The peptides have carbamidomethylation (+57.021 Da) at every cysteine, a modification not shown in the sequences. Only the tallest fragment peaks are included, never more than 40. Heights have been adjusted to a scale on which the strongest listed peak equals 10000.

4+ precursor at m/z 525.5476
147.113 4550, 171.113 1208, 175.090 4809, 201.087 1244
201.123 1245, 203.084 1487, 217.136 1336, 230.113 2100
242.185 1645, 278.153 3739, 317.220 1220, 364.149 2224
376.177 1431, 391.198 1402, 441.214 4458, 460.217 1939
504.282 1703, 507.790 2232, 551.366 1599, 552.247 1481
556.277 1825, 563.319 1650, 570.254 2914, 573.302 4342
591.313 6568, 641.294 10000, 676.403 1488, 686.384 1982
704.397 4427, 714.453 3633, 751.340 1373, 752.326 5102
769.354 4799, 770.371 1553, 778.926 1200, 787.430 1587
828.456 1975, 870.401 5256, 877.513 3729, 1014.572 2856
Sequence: AMLKVENLSVHYGVIQAVK
Posterior probability: 90%
Other contenders: none in contention
Mods: none
Chemical formula: C95H159N25O26S
Precursor error: +0.2 ppm
Intensity explained: 25%
Bonds covered: 8 of 18
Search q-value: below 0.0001
From protein: Branched chain amino acid ABC transporter, ATP-binding protein (livF, Q8DSU4)
Residues: 2-20
Residues the ladder does not order: A1-M2, L3-K4, E6-V10, G13-Q16, A17-V18
Peak assignments: 147.113 [y1], 175.090 [a2], 203.084 [b2], 317.220 [y3], 507.790 [y9++], 714.453 [y7], 778.926 [y14++], 828.456 [y15++], 877.513 [y8], 1014.572 [y9]
Likely also present: KFDLSITQAEYMK, charge 3, m/z 525.27; its peaks: 278.153 [y2], 391.198 [b3], 441.214 [y3], 504.282 [b4], 570.254 [y4], 591.313 [b5], 641.294 [y5], 704.397 [b6], 769.354 [y6], 870.401 [y7]

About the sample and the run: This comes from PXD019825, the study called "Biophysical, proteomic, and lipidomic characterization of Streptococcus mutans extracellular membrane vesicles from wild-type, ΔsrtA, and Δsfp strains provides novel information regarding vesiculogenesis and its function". Sample organism: Streptococcus mutans serotype C. Experimental condition: material: cytoplasmic membrane; medium: Terleckyj defined medium; genotype: wild type. Digestion was done with trypsin. Measured on Q Exactive HF.